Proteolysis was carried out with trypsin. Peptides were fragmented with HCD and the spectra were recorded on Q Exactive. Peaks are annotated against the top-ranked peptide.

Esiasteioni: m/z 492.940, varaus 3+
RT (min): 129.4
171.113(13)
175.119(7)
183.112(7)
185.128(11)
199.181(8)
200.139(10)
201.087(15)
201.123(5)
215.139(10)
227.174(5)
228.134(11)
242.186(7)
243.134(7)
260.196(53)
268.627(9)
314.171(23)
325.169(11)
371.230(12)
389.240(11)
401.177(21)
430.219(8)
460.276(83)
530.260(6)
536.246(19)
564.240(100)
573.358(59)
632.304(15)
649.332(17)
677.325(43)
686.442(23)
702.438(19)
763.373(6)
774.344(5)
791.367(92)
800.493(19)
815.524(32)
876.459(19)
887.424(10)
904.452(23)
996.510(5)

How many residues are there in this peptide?
Residue count: 12.

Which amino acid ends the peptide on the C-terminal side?
That is lysine (K).

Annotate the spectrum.
y2 +LK at 260.196, y3 +E at 389.240, y4 +A at 460.276, y5 +L at 573.358, y6 +L at 686.442, y7 +N at 800.493, b3 +DRE at 401.177, b4 +Y at 564.240, b5 +I at 677.325, b6 +N at 791.367, b7 +L at 904.452, y2-H2O at 242.186, y3-H2O at 371.230, b6-NH3 at 774.344, b7-NH3 at 887.424, a4 at 536.246, a5 at 649.332, a6 at 763.373, a7 at 876.459, internal LA at 185.128, internal LL-CO at 199.181, internal IN-CO at 200.139, internal AE at 201.087, internal EL-CO at 215.139, internal LL at 227.174, internal IN at 228.134, internal EL at 243.134, internal LAE at 314.171

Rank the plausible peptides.
DREYINLLAELK (0.99)

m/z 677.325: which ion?
The peak at m/z 677.325 is assigned to b5, which represents the first 5 residues (DREYI), charge 1+.

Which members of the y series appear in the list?
y2, y3, y4, y5, y6 and y7.

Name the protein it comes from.
MEMO1 family protein aq_1336 (aq_1336, O67355), residues 300 to 311.